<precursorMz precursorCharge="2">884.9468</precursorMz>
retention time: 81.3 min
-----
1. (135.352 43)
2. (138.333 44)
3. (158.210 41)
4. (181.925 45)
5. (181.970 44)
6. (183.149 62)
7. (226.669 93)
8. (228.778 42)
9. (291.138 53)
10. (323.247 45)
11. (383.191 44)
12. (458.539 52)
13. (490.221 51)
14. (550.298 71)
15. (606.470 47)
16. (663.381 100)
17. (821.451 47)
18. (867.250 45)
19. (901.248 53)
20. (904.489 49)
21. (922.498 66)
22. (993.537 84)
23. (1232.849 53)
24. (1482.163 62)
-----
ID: (tmtpro)-NMITGTAPLDGC(mmts)IL [0.90]
Modified residues: a TMTpro tag on the N-terminus and methylthio (MMTS) blocking on C12; Theoretical neutral mass: 1767.8894 Da; Error: -5.8 ppm; Protein match: Elongation factor Tu, mitochondrial (TUFM, P49411); Protein positions: 139-152; Residues whose order the peaks leave open: N1-M2, T4-G5, P8-L14
Peaks accounted for: 550.298 b2, 663.381 b3, 821.451 b5, 922.498 b6, 993.537 b7, 904.489 b6-H2O, 383.191 internal PLDG

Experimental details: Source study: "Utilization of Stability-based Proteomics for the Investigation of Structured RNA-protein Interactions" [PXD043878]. The sample derives from Homo sapiens. Recorded for this sample: strain: LNCaP; material: nuclear lysate. The enzyme used for digestion was trypsin. Instrument: Orbitrap Exploris 480, HCD.